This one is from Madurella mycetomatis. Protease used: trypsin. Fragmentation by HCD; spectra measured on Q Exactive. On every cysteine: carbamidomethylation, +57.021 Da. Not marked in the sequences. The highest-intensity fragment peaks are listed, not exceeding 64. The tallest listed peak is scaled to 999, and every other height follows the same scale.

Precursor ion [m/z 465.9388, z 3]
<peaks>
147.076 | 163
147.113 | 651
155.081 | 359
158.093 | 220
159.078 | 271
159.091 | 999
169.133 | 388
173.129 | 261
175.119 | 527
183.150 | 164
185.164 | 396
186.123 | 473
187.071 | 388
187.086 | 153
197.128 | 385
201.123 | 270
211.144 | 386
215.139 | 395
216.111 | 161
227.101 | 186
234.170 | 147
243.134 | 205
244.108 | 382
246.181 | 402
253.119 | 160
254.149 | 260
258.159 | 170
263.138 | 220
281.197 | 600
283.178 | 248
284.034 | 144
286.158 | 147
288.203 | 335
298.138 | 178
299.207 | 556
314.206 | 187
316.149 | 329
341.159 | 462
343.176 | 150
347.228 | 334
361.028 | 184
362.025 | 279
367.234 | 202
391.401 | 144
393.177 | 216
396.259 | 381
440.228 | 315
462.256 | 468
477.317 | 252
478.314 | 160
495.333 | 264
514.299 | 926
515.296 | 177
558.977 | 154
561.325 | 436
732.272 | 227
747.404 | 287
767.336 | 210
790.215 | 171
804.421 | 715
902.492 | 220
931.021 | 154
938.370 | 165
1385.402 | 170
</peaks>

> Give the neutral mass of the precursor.
The m/z less the proton mass (1.00728), all multiplied by 3, is 1394.795 Da.

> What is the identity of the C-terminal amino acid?
Lysine [K].

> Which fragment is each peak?
147.113: y1+
159.091: immonium W
186.123: b2+
246.181: y2+
254.149: internal VPG
281.197: b3-H2O+
298.138: internal VDT-H2O
299.207: b3+
316.149: internal VDT
341.159: internal PGW
343.176: internal GWV
347.228: y3+
396.259: b4+
440.228: internal VPGW
462.256: y4+
477.317: b5-H2O+
495.333: b5+
561.325: y5+
747.404: y6+
804.421: y7+

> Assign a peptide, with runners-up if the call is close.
{"GKLPVPGWVDTVK": 0.99}

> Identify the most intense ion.
The identity of the m/z 159.091 peak is immonium W: the immonium ion of tryptophan.

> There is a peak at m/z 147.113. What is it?
m/z 147.113: y1+, the last residue (K), charge 1+.

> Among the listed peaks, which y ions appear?
y1, y2, y3, y4, y5, y6 and y7.